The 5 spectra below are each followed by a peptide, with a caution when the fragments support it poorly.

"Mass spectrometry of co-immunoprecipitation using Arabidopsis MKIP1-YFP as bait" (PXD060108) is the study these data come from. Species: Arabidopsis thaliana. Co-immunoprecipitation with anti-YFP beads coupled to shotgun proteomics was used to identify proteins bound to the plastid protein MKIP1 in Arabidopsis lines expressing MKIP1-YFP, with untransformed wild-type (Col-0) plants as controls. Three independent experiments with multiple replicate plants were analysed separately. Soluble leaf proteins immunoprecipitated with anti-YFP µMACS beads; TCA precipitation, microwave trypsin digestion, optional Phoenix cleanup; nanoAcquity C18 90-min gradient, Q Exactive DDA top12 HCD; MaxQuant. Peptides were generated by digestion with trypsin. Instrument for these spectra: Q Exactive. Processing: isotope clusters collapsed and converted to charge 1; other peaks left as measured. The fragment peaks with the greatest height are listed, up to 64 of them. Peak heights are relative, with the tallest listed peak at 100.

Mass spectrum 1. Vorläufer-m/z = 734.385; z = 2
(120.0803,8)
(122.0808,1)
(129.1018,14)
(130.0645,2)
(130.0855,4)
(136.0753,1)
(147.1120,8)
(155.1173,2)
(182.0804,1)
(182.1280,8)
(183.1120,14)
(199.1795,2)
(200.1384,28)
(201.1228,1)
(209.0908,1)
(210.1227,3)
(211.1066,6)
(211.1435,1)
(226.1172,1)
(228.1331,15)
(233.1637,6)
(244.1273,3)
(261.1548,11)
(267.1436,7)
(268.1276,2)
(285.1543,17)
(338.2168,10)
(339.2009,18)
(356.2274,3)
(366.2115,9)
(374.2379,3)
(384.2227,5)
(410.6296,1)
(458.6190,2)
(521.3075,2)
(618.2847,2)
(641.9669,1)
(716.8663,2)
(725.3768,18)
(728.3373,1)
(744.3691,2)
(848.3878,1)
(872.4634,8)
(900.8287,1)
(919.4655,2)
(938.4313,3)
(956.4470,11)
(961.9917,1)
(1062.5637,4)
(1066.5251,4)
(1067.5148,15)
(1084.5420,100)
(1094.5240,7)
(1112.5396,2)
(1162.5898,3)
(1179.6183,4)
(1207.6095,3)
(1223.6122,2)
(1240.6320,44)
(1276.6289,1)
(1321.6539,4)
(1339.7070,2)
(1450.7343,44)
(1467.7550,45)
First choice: QVGVPDMVVFLNK, carrying a sodium ion in place of a proton (+21.982 Da) at an undetermined site
Certainty: 90%
Not ruled out: n/a
Precursor neutral mass: 1466.755 Da
Labelled peaks:
| m/z | ion |
|---|---|
| 1084.5420 | y9 |
| 1467.7550 | precursor |
| 1240.6320 | y11 |
| 200.1384 | a2 |
| 725.3768 | precursor-H2O^2+ |
| 285.1543 | b3 |
| 1067.5148 | y9-NH3 |
| 228.1331 | b2 |
| 129.1018 | y1-H2O |
| 261.1548 | y2 |
| 366.2115 | b4-H2O |
| 147.1120 | y1 |
| 120.0803 | imm. F |
| 267.1436 | b3-H2O |
| 1094.5240 | b10 |
| 211.1066 | b2-NH3 |
| 384.2227 | b4 |
| 130.0855 | y1-NH3 |
| 1321.6539 | b12 |
| 1179.6183 | a11 |
| 1066.5251 | y9-H2O |
| 1207.6095 | b11 |
| 244.1273 | y2-NH3 |
| 210.1227 | b2-H2O |
| 356.2274 | y3-H2O |
| 374.2379 | y3 |
| 618.2847 | b6 |
| 521.3075 | y4 |
| 1223.6122 | y11-NH3 |
| 1339.7070 | y12 |
| 268.1276 | b3-NH3 |
| 848.3878 | b8 |

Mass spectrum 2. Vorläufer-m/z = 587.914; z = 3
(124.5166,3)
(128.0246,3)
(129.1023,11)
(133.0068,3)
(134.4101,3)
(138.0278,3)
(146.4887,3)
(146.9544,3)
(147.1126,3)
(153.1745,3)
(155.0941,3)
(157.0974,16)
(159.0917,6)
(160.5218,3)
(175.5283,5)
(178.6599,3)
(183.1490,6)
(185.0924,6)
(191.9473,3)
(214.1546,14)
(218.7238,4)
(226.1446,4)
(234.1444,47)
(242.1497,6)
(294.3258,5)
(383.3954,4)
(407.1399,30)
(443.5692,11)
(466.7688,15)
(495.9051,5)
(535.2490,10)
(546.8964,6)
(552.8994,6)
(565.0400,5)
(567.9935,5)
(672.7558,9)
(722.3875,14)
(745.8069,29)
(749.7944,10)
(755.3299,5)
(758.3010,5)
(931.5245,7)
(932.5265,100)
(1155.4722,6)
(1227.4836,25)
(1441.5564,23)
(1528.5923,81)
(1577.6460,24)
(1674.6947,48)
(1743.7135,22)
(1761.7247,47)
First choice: SPSWTTDSLVDWDSK + a calcium ion in place of two protons (+37.947 Da) (site open)
Certainty: 40%
Not ruled out: n/a
Precursor neutral mass: 1760.720 Da
Labelled peaks:
| m/z | ion |
|---|---|
| 1528.5923 | b13 |
| 1674.6947 | y14 |
| 1761.7247 | precursor |
| 234.1444 | y2 |
| 745.8069 | y12^2+ |
| 1227.4836 | b11 |
| 1577.6460 | y13 |
| 157.0974 | a2 |
| 129.1023 | y1-H2O |
| 535.2490 | y4 |
| 159.0917 | imm. W |
| 185.0924 | b2 |
| 147.1126 | y1 |

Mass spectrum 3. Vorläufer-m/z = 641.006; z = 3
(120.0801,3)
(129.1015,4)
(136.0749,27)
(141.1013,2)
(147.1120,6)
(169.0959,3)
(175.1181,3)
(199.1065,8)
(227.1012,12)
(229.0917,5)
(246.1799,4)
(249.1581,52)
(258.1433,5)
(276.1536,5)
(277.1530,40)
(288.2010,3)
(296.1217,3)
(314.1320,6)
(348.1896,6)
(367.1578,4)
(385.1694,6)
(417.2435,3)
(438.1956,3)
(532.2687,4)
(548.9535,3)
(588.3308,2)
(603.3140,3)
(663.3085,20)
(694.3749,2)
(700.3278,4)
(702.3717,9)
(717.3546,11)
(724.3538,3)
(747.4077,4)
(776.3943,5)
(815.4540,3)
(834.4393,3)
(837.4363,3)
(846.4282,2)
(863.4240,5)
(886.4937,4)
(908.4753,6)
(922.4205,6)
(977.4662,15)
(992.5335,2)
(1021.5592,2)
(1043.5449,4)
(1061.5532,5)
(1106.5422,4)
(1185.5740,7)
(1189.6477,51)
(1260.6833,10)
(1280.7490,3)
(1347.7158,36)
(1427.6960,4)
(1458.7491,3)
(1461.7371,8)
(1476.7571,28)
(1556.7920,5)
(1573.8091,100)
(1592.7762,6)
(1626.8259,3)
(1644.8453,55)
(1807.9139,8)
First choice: no peptide assigned
Precursor neutral mass: 1919.996 Da

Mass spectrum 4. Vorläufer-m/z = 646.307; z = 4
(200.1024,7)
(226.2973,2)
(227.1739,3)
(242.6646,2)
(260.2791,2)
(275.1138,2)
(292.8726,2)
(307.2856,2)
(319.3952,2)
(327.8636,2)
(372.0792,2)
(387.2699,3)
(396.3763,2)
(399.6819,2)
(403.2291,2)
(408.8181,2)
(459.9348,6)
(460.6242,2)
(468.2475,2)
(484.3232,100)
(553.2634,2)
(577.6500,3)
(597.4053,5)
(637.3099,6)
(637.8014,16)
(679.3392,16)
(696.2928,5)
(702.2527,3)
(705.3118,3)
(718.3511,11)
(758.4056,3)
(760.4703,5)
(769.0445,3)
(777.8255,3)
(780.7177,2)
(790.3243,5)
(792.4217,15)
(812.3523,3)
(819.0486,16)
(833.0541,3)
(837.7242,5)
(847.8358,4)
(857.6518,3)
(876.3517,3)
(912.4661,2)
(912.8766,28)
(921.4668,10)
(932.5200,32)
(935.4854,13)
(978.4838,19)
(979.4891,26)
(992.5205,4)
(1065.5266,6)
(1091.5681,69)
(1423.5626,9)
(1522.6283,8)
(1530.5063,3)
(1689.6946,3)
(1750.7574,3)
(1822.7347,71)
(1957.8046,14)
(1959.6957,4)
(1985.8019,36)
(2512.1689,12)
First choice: AGDSTPEELANATQVQGDYLPIVR and a calcium ion in place of two protons (+37.947 Da), position not fixed by the fragments
Certainty: 40%
Not ruled out: n/a
Precursor neutral mass: 2581.199 Da
Labelled peaks:
| m/z | ion |
|---|---|
| 484.3232 | y4 |
| 1822.7347 | b18 |
| 1985.8019 | b19 |
| 932.5200 | y8 |
| 1957.8046 | a19 |
| 935.4854 | y17-NH3^2+ |
| 1423.5626 | b14 |
| 1522.6283 | b15 |
| 597.4053 | y5 |
| 760.4703 | y6 |
| 1689.6946 | b17-H2O |
| 387.2699 | y3 |
| 242.6646 | y4^2+ |

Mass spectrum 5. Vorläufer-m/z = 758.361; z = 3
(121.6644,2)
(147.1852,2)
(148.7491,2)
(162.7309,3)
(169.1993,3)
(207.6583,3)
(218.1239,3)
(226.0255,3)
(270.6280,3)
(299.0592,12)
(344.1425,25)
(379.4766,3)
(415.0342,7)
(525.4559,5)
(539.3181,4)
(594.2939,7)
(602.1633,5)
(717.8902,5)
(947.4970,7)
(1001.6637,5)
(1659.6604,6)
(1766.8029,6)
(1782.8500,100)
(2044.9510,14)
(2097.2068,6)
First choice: LDDFPVADGVEVATIDSFQGR, carrying a sodium ion in place of a proton (+21.982 Da) at an undetermined site
Certainty: 35%
Not ruled out: n/a
Precursor neutral mass: 2272.061 Da
Labelled peaks:
| m/z | ion |
|---|---|
| 1782.8500 | y17 |
| 344.1425 | b3 |
| 2044.9510 | y19 |
| 594.2939 | y5 |
| 1766.8029 | b17 |